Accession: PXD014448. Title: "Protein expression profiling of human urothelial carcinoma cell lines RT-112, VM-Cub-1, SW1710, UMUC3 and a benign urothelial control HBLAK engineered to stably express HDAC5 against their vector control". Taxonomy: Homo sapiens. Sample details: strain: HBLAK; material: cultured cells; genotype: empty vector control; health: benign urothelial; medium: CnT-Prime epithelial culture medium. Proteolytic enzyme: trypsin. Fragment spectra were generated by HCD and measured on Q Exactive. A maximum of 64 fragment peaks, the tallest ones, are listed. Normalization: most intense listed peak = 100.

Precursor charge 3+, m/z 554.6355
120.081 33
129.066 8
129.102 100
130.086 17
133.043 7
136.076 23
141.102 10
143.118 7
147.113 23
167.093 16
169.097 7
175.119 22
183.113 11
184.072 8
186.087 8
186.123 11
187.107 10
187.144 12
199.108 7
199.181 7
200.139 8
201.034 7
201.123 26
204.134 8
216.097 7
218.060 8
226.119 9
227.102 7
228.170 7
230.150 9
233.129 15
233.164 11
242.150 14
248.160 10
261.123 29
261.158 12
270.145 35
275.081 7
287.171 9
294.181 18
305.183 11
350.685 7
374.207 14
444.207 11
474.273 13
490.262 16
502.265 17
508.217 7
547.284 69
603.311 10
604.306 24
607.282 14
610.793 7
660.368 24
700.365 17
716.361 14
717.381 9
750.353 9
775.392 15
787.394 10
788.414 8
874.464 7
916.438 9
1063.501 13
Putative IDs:
#1 [Carbamidomethyl]-TKPYIQVDIGGGQTK: 65%
#2 TK[Carbamidomethyl]PYIQVDIGGGQTK: 5%
#3 something else: 30%
The site of the modification is ambiguous.
Precursor neutral mass: 1660.885 Da
Peak annotations for the leading candidate:
  129.102 y1-H2O
  130.086 y1-NH3
  136.076 imm Y
  147.113 y1
  230.150 y2-H2O
  248.160 y2
  270.145 b2-NH3
  287.171 b2
  374.207 PYI internal
  490.262 y5
  502.265 PYIQ internal
  547.284 b4
  660.368 b5
  716.361 PYIQVD internal
  775.392 y8
  874.464 y9